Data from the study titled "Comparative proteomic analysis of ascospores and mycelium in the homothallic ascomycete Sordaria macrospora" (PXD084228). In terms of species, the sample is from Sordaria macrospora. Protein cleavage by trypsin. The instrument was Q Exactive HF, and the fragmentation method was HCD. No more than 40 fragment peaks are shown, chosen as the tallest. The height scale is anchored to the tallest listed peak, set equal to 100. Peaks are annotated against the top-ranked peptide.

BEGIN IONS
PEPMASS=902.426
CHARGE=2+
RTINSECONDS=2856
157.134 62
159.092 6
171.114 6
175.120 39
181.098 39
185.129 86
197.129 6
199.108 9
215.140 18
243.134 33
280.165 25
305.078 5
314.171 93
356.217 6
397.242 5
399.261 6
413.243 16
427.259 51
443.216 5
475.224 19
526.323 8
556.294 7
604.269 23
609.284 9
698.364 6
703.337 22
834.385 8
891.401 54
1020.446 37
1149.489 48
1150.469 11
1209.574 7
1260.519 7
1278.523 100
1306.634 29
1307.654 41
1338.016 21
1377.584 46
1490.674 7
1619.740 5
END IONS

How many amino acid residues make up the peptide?
16 amino acid residues.

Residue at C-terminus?
Arginine, R.

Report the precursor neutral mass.
Subtract 1.00728 from the m/z and multiply the result by 2: 1802.837 Da.

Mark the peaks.
157.134 a2 | 175.120 y1 | 185.129 b2 | 215.140 internal LE-CO | 243.134 internal LE | 314.171 b3 | 356.217 internal LEL | 399.261 a4 | 427.259 b4 | 475.224 y4 | 526.323 b5 | 604.269 y5 | 703.337 y6 | 834.385 y7 | 891.401 y8 | 1020.446 y9 | 1149.489 y10 | 1260.519 y11-H2O | 1278.523 y11 | 1377.584 y12 | 1490.674 y13 | 1619.740 y14

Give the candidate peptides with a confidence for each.
1. ALELVEEEGMVENADR [0.99]

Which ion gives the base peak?
That's y11 at m/z 1278.523, in other words the last 11 residues (EEEGMVENADR), charge 1+.

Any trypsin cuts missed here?
None.

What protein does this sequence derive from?
Ornithine aminotransferase (SMACR_02234, A0A8S8ZBE3), residues 338 to 353.

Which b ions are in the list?
b2, b3, b4 and b5.